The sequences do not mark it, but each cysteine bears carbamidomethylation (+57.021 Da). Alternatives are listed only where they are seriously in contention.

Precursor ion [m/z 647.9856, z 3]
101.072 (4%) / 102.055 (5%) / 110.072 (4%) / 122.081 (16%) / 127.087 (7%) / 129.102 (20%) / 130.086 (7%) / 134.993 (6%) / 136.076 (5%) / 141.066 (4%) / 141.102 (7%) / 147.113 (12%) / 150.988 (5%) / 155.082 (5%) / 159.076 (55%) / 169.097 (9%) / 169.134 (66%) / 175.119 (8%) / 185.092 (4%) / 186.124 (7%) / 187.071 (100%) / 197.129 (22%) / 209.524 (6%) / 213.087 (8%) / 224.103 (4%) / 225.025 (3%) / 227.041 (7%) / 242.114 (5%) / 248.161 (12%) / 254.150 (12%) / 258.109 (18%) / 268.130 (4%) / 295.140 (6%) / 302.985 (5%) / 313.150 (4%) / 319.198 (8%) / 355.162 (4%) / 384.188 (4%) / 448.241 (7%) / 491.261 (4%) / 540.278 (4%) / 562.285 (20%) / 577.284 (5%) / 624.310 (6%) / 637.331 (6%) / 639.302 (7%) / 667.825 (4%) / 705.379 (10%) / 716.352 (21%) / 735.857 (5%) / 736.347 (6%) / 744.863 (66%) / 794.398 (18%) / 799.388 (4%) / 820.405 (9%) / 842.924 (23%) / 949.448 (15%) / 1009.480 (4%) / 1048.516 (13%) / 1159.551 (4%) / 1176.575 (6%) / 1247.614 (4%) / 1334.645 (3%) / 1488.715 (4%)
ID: DAAPVGPSAQVEDKEEATK (0.99)
Calculated mass: 1940.9327 Da
Mass error: +1.2 ppm
Explained intensity: 84%
Precursor neutral mass: 1940.935 Da
Order not fixed by the main ion series: D1-A2
Peak annotations:
101.072 (4%) <Imm-Q> / 102.055 (5%) <Imm-E> / 110.072 (4%) <?> / 122.081 (16%) <?> / 127.087 (7%) <internal GP-28> / 129.102 (20%) <y1-18> / 130.086 (7%) <y1-17> / 134.993 (6%) <?> / 136.076 (5%) <?> / 141.066 (4%) <?> / 141.102 (7%) <internal AP-28> / 147.113 (12%) <y1> / 150.988 (5%) <?> / 155.082 (5%) <internal GP> / 159.076 (55%) <a2> / 169.097 (9%) <internal AP> / 169.134 (66%) <internal PV-28> / 175.119 (8%) <?> / 185.092 (4%) <internal PS> / 186.124 (7%) <?> / 187.071 (100%) <b2> / 197.129 (22%) <internal PV> / 209.524 (6%) <?> / 213.087 (8%) <?> / 224.103 (4%) <internal GPS-18> / 225.025 (3%) <?> / 227.041 (7%) <?> / 242.114 (5%) <internal GPS> / 248.161 (12%) <y2> / 254.150 (12%) <internal PVG> / 258.109 (18%) <b3> / 268.130 (4%) <?> / 295.140 (6%) <?> / 302.985 (5%) <?> / 313.150 (4%) <internal GPSA> / 319.198 (8%) <y3> / 355.162 (4%) <b4> / 384.188 (4%) <internal PSAQ> / 448.241 (7%) <y4> / 491.261 (4%) <?> / 540.278 (4%) <?> / 562.285 (20%) <y16^3+> / 577.284 (5%) <y5> / 624.310 (6%) <y11^2+> / 637.331 (6%) <?> / 639.302 (7%) <?> / 667.825 (4%) <y12^2+> / 705.379 (10%) <y6> / 716.352 (21%) <y13^2+> / 735.857 (5%) <y14-18^2+> / 736.347 (6%) <y14-17^2+> / 744.863 (66%) <y14^2+> / 794.398 (18%) <y15^2+> / 799.388 (4%) <?> / 820.405 (9%) <y7> / 842.924 (23%) <y16^2+> / 949.448 (15%) <y8> / 1009.480 (4%) <?> / 1048.516 (13%) <y9> / 1159.551 (4%) <y10-17> / 1176.575 (6%) <y10> / 1247.614 (4%) <y11> / 1334.645 (3%) <y12> / 1488.715 (4%) <y14>

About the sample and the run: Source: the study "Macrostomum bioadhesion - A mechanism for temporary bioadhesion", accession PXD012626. Biological source: Macrostomum lignano. Sample details: strain: DV1. Proteolytic enzyme: trypsin. The instrument in this experiment was Q Exactive; ions were fragmented by HCD.